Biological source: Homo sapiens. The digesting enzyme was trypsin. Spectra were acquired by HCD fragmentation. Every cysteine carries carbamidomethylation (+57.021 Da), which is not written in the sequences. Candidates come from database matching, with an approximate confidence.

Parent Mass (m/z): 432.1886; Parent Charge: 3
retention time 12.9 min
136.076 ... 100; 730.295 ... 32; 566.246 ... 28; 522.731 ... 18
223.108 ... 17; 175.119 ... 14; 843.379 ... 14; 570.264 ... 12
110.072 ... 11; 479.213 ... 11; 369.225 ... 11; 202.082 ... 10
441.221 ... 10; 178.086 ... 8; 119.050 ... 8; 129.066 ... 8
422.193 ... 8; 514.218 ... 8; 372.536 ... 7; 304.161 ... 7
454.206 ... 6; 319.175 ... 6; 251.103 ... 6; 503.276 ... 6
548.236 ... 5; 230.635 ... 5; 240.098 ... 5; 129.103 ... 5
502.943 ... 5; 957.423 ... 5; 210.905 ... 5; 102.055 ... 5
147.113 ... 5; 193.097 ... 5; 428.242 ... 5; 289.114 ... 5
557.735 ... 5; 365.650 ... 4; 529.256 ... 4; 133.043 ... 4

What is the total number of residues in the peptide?
Residue count: 10.

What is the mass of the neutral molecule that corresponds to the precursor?
In daltons, 1293.544, from (m/z − 1.00728) × 3.

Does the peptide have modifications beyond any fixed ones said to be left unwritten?
None to report.

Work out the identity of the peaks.
  175.119 y1 +R
  304.161 y2 +E
  441.221 y3 +H
  570.264 y4 +E
  730.295 y5 +C
  365.650 y5 2+
  843.379 y6 +L
  422.193 y6 2+
  957.423 y7 +N
  479.213 y7 2+
  522.731 y8 2+ +S
  566.246 y9 2+ +S
  251.103 b2 +YS
  514.218 y8-NH3 2+
  557.735 y9-NH3 2+
  548.236 b5-NH3
  223.108 a2
  202.082 int. SN
  289.114 int. SSN
  102.055 Imm-E
  110.072 Imm-H
  133.043 Imm-C(cam)
  136.076 Imm-Y

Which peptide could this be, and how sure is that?
YSSNLCEHER
Posterior probability: 0.99
Close rivals: none close

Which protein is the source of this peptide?
Zinc finger protein 670 (ZNF670, Q9BS34), residues 320 to 329.

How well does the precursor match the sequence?
Against the calculated m/z of 432.1875, the error is +2.4 ppm.